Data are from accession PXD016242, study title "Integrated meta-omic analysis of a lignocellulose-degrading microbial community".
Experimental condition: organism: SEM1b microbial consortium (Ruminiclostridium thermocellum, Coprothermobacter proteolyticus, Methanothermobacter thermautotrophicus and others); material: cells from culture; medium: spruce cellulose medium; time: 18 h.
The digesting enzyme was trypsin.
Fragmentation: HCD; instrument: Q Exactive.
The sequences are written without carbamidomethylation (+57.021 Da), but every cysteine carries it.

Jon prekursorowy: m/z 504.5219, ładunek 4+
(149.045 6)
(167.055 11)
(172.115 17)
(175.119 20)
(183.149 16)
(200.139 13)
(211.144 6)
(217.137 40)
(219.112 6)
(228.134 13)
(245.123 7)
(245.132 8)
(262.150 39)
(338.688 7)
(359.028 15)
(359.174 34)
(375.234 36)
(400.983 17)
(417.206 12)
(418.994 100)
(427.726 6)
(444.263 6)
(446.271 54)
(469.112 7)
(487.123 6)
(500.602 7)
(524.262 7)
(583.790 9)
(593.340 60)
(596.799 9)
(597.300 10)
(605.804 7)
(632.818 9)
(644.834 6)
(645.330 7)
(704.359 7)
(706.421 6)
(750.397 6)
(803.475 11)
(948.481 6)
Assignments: [(175.119, "y1 +R"), (262.150, "y2 +S"), (375.234, "y3 +I"), (446.271, "y4 +A"), (593.340, "y5 +F"), (706.421, "y6 +I"), (803.475, "y7 +P"), (245.132, "b2 +ML"), (359.174, "b3 +N"), (948.481, "b8"), (245.123, "y2-NH3"), (217.137, "a2"), (183.149, "internal-LP-CO"), (200.139, "internal-LN-CO"), (211.144, "internal-LP"), (219.112, "internal-FA"), (228.134, "internal-LN")]
Candidate: MLNLPLELYTPIFAISR plus an aluminium ion in place of three protons (+23.958 Da), site not determined [90%]
Neutral mass: 2014.058 Da